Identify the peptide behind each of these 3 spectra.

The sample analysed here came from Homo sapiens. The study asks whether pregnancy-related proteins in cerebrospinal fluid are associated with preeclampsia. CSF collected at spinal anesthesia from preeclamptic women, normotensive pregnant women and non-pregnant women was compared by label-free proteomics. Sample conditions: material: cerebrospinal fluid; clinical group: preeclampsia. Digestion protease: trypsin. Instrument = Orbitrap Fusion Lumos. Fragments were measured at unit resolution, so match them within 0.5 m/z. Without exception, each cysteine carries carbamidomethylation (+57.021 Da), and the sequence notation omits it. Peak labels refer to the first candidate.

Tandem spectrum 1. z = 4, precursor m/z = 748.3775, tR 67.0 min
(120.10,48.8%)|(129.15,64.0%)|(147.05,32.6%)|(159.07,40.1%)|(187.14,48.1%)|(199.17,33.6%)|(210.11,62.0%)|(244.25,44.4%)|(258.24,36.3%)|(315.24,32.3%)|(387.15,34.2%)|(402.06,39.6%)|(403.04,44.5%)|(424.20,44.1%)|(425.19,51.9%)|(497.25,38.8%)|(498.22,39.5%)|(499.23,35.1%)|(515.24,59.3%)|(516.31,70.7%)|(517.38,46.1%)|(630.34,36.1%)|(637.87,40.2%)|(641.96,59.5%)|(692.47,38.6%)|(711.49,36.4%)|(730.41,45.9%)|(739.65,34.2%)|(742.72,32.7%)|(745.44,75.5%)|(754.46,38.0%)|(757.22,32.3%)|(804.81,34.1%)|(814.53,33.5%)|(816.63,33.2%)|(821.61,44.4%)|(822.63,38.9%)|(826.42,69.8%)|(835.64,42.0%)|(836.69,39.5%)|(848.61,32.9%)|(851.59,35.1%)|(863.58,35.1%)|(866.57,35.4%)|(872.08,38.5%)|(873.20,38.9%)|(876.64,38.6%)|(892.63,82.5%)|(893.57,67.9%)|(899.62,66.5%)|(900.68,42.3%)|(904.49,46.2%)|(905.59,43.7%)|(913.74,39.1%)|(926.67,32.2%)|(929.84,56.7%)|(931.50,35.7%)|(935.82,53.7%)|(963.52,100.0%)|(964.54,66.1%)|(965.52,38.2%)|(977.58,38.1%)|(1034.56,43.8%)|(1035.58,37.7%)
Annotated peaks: 147.05 is y1 +K, 517.38 is y4 +ELQ, 630.34 is y5 +L, 745.44 is y6 +D, 892.63 is y7 +M(ox), 963.52 is y8 +A, 1034.56 is y9 +A, 187.14 is b2 +AD, 315.24 is b3 +Q, 515.24 is b5 +TV, 129.15 is y1-H2O, 159.07 is a2, 964.54 is y8 iso1
What it could be:
- ADQTVLTEDEKKELENLAAM(ox)DLELQK (99%)
Mods: oxidation on M20; Calculated mass: 2989.4802 Da; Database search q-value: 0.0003

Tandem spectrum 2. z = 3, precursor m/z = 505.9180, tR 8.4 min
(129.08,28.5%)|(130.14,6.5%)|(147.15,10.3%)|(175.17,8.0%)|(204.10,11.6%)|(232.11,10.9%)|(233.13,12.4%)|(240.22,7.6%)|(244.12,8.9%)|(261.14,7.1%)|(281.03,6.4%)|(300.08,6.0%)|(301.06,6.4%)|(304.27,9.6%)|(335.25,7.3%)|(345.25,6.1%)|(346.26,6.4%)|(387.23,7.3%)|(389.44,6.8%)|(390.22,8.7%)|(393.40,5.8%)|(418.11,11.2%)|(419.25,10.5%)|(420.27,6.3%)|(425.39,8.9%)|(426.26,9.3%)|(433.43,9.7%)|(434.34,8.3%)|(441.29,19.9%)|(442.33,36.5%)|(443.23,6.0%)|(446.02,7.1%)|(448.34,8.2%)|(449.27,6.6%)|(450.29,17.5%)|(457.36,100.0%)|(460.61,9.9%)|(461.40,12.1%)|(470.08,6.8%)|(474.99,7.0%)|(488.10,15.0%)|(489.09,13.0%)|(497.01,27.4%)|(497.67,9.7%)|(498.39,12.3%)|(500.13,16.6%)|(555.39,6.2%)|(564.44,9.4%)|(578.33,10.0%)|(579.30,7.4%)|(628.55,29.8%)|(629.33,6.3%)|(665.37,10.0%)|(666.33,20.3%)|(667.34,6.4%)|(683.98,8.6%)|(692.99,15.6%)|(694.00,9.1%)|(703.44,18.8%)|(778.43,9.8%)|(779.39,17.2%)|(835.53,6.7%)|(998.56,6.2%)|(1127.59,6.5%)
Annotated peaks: 147.15 is y1 +K, 335.25 is y3 +ST, 450.29 is y4 +D, 578.33 is y5 +K, 346.26 is y6++ +L, 778.43 is y7 +S, 390.22 is y7++, 835.53 is y8 +G, 998.56 is y9 +Y, 1127.59 is y10 +E, 564.44 is y10++, 628.55 is y11++ +K, 692.99 is y12++ +E, 261.14 is b2 +ME, 470.08 is b8++, 457.36 is b12+++, 129.08 is y1-H2O, 555.39 is y10-H2O++, 683.98 is y12-H2O++, 233.13 is a2
What it could be:
- MEKEYGSLKDSTK (99%)
Mods: none; Calculated mass: 1514.7287 Da; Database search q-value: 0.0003

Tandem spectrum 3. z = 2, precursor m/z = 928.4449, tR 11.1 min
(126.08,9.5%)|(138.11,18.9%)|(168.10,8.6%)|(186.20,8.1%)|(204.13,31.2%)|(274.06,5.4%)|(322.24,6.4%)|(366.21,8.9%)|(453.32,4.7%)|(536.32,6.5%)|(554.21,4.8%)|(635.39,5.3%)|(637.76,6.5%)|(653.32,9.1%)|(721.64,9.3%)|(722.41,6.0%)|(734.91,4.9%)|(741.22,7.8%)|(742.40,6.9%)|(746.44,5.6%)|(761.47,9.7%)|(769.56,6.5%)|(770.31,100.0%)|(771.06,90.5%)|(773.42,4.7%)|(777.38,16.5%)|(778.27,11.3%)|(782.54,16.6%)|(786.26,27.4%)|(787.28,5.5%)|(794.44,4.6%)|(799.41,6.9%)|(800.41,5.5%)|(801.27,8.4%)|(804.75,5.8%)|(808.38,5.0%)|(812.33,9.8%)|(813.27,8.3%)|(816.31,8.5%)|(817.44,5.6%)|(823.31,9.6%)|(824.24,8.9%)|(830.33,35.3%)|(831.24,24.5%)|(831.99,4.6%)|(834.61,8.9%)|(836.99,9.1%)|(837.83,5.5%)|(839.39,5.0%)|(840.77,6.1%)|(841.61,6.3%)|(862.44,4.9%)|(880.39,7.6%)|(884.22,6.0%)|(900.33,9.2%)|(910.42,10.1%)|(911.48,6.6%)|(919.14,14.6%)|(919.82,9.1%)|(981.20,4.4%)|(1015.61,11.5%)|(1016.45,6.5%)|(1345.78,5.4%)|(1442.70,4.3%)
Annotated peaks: 746.44 is y7, 1015.61 is y10 +PGD, 1345.78 is y13 +ESN, 1442.70 is y14 +P, 770.31 is y15++ +P, 834.61 is y17++ +GA, 900.33 is y9-H2O, 761.47 is y15-H2O++, 823.31 is b9-H2O, 910.42 is a10, 1016.45 is y10 iso1
What it could be:
- TSGAPPESNPGDVKGEGTR (90%)
Mods: none; Calculated mass: 1854.8708 Da; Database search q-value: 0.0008